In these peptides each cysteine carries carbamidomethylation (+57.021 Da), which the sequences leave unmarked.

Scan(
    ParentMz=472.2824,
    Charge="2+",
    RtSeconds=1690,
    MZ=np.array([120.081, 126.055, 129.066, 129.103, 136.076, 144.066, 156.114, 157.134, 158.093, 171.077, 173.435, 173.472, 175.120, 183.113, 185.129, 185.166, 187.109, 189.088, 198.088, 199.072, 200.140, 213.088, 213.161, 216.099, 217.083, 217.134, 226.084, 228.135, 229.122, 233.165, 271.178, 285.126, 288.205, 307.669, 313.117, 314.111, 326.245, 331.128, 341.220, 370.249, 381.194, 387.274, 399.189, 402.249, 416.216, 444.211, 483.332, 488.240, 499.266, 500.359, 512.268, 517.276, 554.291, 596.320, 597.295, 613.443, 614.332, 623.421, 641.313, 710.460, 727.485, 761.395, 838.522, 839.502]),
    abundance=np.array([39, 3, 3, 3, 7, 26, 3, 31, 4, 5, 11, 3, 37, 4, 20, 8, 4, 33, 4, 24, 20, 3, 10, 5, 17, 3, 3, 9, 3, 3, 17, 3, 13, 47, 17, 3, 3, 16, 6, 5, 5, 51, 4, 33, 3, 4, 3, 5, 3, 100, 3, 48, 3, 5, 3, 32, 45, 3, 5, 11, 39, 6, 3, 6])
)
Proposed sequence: DTNIIVIR - 0.50; alternatively DTNLIVIR - 0.50
These differ only by I and L, which have the same mass.
Precursor neutral mass: 942.550 Da
Interpreted peaks (top candidate): 500.36 [y4], 387.27 [y3], 727.49 [y6], 175.12 [y1], 189.09 [a2], 613.44 [y5], 199.07 [b2-H2O], 200.14 [internal NI-CO], 313.12 [b3-H2O], 271.18 [y2-NH3], 217.08 [b2], 331.13 [b3], 288.21 [y2], 710.46 [y6-NH3], 213.16 [internal IV], 228.14 [internal NI], 185.17 [internal IV-CO], 341.22 [internal NII], 370.25 [y3-NH3], 216.10 [internal TN], 444.21 [b4], 158.09 [y1-NH3], 198.09 [internal TN-H2O], 416.22 [a4], 483.33 [y4-NH3], 326.25 [internal IIV]

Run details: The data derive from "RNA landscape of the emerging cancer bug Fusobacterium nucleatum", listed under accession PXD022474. The sample material stems from Fusobacterium nucleatum subsp. nucleatum ATCC 23726. Sample details: strain: ATCC 23726. Peptides were produced with trypsin as the protease. Data were collected with HCD fragmentation on Orbitrap Fusion.